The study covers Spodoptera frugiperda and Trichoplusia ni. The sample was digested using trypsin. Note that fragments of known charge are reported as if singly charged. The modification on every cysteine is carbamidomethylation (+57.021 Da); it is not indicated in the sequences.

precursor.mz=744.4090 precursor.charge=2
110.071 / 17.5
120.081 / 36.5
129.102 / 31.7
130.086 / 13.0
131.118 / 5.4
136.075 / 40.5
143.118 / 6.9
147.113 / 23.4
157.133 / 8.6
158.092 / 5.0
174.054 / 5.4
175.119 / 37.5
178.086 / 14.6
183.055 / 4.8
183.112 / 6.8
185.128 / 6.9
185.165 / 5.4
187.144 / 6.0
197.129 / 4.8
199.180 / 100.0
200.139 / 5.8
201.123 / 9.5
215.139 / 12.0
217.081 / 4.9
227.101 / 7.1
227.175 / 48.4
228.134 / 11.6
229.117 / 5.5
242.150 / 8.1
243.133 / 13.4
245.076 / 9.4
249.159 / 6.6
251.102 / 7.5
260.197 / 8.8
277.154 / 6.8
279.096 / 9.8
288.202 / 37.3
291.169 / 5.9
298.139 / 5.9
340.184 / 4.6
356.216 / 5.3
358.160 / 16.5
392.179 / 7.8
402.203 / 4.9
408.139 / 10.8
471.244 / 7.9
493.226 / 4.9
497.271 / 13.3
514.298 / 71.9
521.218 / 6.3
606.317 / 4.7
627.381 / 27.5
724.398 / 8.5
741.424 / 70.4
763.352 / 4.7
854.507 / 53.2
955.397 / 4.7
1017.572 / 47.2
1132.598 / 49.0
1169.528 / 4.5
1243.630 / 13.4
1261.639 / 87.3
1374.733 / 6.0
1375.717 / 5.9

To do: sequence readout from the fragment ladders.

The precursor sits at m/z 744.4090 with charge 2+, so the neutral mass is 1486.803 Da.

y ions, from the C-terminus, starting at water plus a proton (19.018):
y1 175.119: +156.101 = R
y2 288.202: +113.083 = L/I
y4 514.298: +226.096 = a mass that would fit E + P
y5 627.381: +113.083 = L/I
y6 741.424: +114.043 = N
y7 854.507: +113.083 = L/I
y8 1017.572: +163.065 = Y
y9 1132.598: +115.026 = D
y10 1261.639: +129.041 = E
y11 1374.733: +113.094 = L/I
End of the y ladder to MH+: 113.08 = L/I

From the N-terminus, the b series, with one proton (1.007) as its origin:
b2 227.175: +226.168 = maybe L/I + L/I
b3 356.216: +129.041 = E
b4 471.244: +115.028 = D

Putting the steps together: LLEDYLNL[gap 226.096]LR. This is not a full sequence. I and L are not distinguished.

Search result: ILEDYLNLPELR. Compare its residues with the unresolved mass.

Gap 226.096 -> PE (226.095)
Whole peptide: calculated 1486.803 Da, measured 1486.803.

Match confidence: near certain, 99%
Fragment ions: 175.119 is y1, 288.202 is y2, 514.298 is y4, 627.381 is y5, 741.424 is y6, 854.507 is y7, 1017.572 is y8, 1132.598 is y9, 1261.639 is y10, 1374.733 is y11, 227.175 is b2, 356.216 is b3, 471.244 is b4, 158.092 is y1-NH3, 497.271 is y4-NH3, 724.398 is y6-NH3, 1243.630 is y10-H2O, 199.180 is a2, 200.139 is LN-CO internal, 215.139 is LE-CO internal, 217.081 is ED-CO internal, 227.101 is PE internal, 228.134 is LN internal, 243.133 is LE internal, 245.076 is ED internal, 249.159 is YL-CO internal, 251.102 is DY-CO internal, 277.154 is YL internal, 279.096 is DY internal, 340.184 is LPE internal, 358.160 is LED internal, 392.179 is DYL internal, 408.139 is EDY internal, 136.075 is imm. Y